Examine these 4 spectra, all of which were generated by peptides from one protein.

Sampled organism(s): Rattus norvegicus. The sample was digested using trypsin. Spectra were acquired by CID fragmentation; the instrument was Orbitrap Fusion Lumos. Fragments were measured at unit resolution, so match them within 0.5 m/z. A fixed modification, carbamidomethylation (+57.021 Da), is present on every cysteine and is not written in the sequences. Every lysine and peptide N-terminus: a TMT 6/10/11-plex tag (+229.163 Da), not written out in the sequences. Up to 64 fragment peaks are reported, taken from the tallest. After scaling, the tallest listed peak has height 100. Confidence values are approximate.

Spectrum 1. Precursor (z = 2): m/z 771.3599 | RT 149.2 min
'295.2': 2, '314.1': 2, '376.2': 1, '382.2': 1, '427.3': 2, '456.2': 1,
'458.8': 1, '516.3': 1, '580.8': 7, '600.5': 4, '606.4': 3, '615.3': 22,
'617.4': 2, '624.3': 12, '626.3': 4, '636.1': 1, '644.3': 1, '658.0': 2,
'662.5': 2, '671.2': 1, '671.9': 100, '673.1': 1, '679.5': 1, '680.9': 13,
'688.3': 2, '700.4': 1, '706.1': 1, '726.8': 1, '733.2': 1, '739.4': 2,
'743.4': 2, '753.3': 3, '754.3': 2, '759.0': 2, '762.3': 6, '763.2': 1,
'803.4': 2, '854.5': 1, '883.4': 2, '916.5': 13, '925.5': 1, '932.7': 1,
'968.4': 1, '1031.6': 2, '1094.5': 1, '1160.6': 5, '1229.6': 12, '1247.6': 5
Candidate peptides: {"NGSEADIDESLY": "99%"}
Assignments:
600.5 → b4-NH3
626.3 → y5
762.3 → prec-H2O++
916.5 → b7
1160.6 → b9
1229.6 → b10-H2O
1247.6 → b10

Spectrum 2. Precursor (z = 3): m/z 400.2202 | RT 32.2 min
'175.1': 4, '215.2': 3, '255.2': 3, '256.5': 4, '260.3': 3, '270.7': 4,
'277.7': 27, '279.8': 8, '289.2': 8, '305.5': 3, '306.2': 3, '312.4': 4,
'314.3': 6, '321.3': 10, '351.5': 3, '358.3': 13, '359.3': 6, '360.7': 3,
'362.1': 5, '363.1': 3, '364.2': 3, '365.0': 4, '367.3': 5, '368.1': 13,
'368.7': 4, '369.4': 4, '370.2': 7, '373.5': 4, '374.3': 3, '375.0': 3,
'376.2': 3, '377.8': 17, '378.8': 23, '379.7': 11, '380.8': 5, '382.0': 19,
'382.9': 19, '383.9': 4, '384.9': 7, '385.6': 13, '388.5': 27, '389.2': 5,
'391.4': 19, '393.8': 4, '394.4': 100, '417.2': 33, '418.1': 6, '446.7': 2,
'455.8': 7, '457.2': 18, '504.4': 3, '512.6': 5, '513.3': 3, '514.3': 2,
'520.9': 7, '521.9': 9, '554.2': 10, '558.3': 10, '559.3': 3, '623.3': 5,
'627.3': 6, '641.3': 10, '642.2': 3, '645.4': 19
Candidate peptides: {"QVTSHQNR": "99%"}
Assignments:
175.1 → y1
277.7 → y4++
279.8 → b3++
289.2 → y2
321.3 → y5++
358.3 → b1
394.4 → prec-H2O+++
417.2 → y3
418.1 → y3 isotope
457.2 → b2
554.2 → y4
558.3 → b3
559.3 → b3 isotope
641.3 → y5
642.2 → y5 isotope
645.4 → b4

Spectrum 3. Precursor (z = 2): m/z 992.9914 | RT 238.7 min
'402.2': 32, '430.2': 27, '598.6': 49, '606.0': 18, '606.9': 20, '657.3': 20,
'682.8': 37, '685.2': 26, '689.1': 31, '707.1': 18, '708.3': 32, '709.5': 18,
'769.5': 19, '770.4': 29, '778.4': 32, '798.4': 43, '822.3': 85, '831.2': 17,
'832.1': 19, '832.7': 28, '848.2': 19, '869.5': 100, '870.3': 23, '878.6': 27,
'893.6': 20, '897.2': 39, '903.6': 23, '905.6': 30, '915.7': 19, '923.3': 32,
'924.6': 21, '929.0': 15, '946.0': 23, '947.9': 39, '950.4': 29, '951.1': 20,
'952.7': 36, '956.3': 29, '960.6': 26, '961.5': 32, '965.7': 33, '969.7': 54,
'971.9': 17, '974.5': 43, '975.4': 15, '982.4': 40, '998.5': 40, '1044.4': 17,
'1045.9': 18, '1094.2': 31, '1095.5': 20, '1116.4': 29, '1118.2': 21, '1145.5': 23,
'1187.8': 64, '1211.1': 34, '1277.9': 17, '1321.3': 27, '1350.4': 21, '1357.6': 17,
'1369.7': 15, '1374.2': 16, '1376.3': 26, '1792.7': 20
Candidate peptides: {"SLPASLAEPDFVM(+15.99)TDF": "99%"}
Assignments:
402.2 → a2
430.2 → b2
598.6 → b4
657.3 → a5
685.2 → b5
770.4 → a6
798.4 → b6
869.5 → b7
870.3 → b7 isotope
998.5 → b8
1116.4 → y9
1187.8 → y10
1357.6 → b11

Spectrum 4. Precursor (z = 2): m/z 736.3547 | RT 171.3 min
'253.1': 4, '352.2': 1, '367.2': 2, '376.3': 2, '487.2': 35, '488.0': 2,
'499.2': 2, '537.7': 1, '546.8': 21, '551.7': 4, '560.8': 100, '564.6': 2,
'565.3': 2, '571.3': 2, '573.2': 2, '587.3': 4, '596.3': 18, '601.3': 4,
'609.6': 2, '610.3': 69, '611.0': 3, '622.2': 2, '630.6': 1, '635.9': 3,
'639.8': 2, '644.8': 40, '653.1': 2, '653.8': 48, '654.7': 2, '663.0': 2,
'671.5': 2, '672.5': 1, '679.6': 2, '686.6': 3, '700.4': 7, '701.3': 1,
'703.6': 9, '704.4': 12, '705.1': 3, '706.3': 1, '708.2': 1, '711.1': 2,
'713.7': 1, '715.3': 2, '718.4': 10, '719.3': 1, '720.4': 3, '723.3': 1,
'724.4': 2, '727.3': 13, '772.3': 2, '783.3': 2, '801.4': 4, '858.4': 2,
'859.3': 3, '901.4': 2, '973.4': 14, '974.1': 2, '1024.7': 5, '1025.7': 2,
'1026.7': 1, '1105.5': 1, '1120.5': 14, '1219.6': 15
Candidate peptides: {"HGFETGDFVSF": "99%"}
Assignments:
253.1 → y2
487.2 → b7++
499.2 → y4
560.8 → b8++
571.3 → b3
596.3 → y5-H2O
610.3 → b9++
644.8 → b10-H2O++
653.8 → b10++
700.4 → b4
701.3 → b4 isotope
727.3 → prec-H2O++
772.3 → y7
801.4 → b5
858.4 → b6
973.4 → b7
1120.5 → b8
1219.6 → b9

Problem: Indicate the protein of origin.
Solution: Ubiquitin-like modifier-activating enzyme 1 (Uba1, Q5U300).

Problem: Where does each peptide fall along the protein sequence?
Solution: NGSEADIDESLY (44-55), HGFETGDFVSF (240-250), SLPASLAEPDFVMTDF (305-320), QVTSHQNR (544-551).

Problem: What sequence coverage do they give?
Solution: In residues: 47 of 1058, or 4%.